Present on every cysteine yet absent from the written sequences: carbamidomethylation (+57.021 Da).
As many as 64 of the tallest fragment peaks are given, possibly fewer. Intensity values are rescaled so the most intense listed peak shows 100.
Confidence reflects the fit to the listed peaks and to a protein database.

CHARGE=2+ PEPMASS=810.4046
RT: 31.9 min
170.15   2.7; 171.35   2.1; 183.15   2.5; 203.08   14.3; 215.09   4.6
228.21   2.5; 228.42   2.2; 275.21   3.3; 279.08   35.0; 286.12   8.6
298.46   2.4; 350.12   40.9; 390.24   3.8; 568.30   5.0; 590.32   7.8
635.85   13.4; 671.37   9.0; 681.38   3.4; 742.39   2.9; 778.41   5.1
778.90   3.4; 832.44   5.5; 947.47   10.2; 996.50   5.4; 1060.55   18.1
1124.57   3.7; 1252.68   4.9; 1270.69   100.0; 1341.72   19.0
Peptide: M[Oxidation]MAPILDEIAEDKK - moderate or MM[Oxidation]APILDEIAEDKK - very low
The fragments leave the site open.
From protein: Thioredoxin (trxA2, A0A0D8FT52)
Organism: Ferrimicrobium acidiphilum
Fragment assignments (best match): {"int(MA)": 203.08, "b2-CH4SO": 215.09, "y2": 275.21, "b2": 279.08, "b3-CH4SO": 286.12, "b3": 350.12, "y3": 390.24, "int(PILDE)": 568.30, "y5": 590.32, "y11^2+": 635.85, "y12^2+": 671.37, "int(PILDEI)": 681.38, "y7": 832.44, "y8": 947.47, "y9": 1060.55, "y11-H2O": 1252.68, "y11": 1270.69, "y12": 1341.72}

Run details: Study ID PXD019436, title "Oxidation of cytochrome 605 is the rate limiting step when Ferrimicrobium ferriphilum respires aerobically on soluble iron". Organism of origin: Ferrimicrobium acidiphilum DSM 19497. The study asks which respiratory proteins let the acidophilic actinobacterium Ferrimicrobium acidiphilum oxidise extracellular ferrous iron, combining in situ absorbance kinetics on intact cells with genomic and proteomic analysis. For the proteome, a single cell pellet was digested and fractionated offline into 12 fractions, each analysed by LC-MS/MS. Sample conditions: strain: DSM 19497; material: cells. Digestion of the proteins employed trypsin. Fragmentation was carried out by HCD, with Orbitrap Fusion as the instrument.